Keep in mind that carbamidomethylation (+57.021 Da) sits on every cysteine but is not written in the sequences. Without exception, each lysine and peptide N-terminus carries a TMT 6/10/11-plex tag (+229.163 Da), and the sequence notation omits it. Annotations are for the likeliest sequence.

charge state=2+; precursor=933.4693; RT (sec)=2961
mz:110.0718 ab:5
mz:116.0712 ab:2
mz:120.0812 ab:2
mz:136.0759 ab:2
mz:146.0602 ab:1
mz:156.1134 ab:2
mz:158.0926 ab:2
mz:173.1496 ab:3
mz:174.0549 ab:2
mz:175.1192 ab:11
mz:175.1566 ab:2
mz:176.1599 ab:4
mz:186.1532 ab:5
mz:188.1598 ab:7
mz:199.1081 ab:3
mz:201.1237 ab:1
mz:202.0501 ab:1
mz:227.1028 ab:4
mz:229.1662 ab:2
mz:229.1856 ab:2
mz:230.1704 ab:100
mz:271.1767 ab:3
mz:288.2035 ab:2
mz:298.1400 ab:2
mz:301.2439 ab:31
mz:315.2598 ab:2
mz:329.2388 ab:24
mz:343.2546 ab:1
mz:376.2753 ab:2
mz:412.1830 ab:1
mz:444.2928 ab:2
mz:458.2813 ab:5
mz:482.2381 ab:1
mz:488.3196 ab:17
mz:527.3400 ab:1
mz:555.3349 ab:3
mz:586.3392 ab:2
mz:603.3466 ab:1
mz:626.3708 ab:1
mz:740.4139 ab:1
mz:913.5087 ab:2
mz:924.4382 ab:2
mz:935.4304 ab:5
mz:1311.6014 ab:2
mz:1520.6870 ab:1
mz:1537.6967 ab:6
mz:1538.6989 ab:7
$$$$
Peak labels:
m/z 158.0926: y1-NH3
m/z 175.1192: y1
m/z 230.1704: intact tag
m/z 271.1767: y2-NH3
m/z 288.2035: y2
m/z 298.1400: internal PEA
m/z 301.2439: a1
m/z 329.2388: b1
m/z 412.1830: internal PEAN
m/z 488.3196: y4
m/z 527.3400: a3
m/z 555.3349: b3
m/z 603.3466: y5
m/z 626.3708: b4
m/z 740.4139: b5
m/z 935.4304: y7-NH3
m/z 1311.6014: y11
m/z 1537.6967: y13
m/z 1538.6989: y13+i
Plausible peptides: {"VPEANSSW[+31.9898]MDTVIR": 0.60, "VPEANSSWM[+31.9898]DTVIR": 0.30}
The fragments leave the site open.
Organism: Mus musculus; Observed mass: 1864.924 Da

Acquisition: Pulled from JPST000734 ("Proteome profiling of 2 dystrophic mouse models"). Organism of origin: Mus musculus. Sample details: strain: C57BL/6 background; material: tibialis anterior muscle; health: mixed: healthy and Duchenne muscular dystrophy models; time: 16 weeks of age; multiplexed genotypes: wild type, mdx, mdx52 (3 mice each); fraction: IEF fraction 35. Protein cleavage by trypsin. Fragmentation by HCD; spectra measured on Q Exactive.